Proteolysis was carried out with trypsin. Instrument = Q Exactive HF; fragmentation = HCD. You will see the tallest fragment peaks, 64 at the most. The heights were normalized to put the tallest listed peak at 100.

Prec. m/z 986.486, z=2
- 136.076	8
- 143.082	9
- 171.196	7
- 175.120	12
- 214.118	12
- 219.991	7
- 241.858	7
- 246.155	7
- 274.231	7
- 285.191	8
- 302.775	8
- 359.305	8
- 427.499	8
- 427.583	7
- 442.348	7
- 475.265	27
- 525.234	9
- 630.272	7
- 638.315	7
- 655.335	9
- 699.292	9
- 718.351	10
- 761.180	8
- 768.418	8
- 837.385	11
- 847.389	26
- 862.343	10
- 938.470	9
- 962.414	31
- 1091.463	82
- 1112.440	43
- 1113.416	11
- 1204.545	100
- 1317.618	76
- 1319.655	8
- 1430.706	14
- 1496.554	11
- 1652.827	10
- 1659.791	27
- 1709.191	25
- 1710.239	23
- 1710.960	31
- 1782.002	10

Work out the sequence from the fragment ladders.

Precursor at m/z 986.486 and 2+, hence neutral mass 1970.957 Da.

Take water plus a proton (19.018) as the start and read the y series from the C-terminus:
y1 175.120: +156.102 = R
y2 246.155: +71.035 = A
y4 475.265: +229.110 = maybe Q + T; order not shown
y6 718.351: +243.086 = maybe D + Q, or E + N, or G + W; order not shown
y7 847.389: +129.038 = E
y8 962.414: +115.025 = D
y9 1091.463: +129.049 = E
y10 1204.545: +113.082 = L/I
y11 1317.618: +113.073 = L/I
y12 1430.706: +113.088 = L/I
y14 1659.791: +229.085 = maybe D + N; order not shown
Intact peptide (MH+) less the final y ion: 312.17 = residues left unassigned

b ions in order from the N-terminus, measured from a proton (1.007):
b2 143.082: +142.075 = perhaps A + A
b3 214.118: +71.036 = A
b ion 655.335: +441.217 = residues left unassigned
b ion 768.418: +113.083 = L/I

From b 214.118, y 1659.791 and the neutral mass: 99.06 = V

Sequence with mass gaps: (142.075 Da)AV(229.085 Da)LLLEDE(243.086 Da)(229.110 Da)AR. Mass does not tell L from I, so L stands for either.

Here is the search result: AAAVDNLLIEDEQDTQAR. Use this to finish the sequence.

- AA: calculated 142.074, observed 142.075
- DN: calculated 229.070, observed 229.085
- QD: calculated 243.086, observed 243.086
- TQ: calculated 229.106, observed 229.110
Peptide mass: 1970.955 Da (calculated).

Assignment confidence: almost certain
Annotated peaks: b2 = 143.08 | y1 = 175.12 | b3 = 214.12 | y2 = 246.16 | y4 = 475.27 | b6-NH3 = 525.23 | b7-NH3 = 638.32 | b7 = 655.34 | y6 = 718.35 | b8 = 768.42 | y7 = 847.39 | y8 = 962.41 | y9 = 1091.46 | y10 = 1204.55 | y11 = 1317.62 | y12 = 1430.71 | y14 = 1659.79